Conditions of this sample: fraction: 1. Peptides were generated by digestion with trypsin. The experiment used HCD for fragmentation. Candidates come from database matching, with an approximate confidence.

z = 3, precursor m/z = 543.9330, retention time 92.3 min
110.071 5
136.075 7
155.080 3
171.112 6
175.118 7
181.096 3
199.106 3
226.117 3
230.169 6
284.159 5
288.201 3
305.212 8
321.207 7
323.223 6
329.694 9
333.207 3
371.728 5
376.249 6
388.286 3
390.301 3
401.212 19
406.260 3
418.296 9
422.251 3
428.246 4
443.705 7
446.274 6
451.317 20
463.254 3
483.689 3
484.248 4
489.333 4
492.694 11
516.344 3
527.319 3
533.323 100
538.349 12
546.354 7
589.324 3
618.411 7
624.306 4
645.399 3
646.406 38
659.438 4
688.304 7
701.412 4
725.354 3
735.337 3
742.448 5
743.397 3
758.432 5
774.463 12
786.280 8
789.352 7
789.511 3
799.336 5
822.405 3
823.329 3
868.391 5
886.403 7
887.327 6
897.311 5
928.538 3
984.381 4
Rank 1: (tmtpro)-LDIPTGM(ox)T(ph)PER - 99%
Molecular formula: C60[13C]7H114N15[15N]2O25PS; Calculated monoisotopic mass: 1628.7806 Da; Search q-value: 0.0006; Precursor neutral mass: 1628.777 Da
Labelled peaks:
171.112  int. PT-CO
175.118  y(1)
181.096  int. PT-H2O
199.106  int. PT
305.212  intact tag
390.301  a(1)
401.212  y(3)
418.296  b(1)
443.705  y(8)-H3PO4++
483.689  y(8)-H2O++
484.248  y(4)-H3PO4
492.694  y(8)++
533.323  b(2)
618.411  a(3)
646.406  b(3)
688.304  y(6)-H3PO4
786.280  y(6)
789.352  y(7)-H3PO4
823.329  y(7)-CH4SO
886.403  y(8)-H3PO4
887.327  y(7)
984.381  y(8)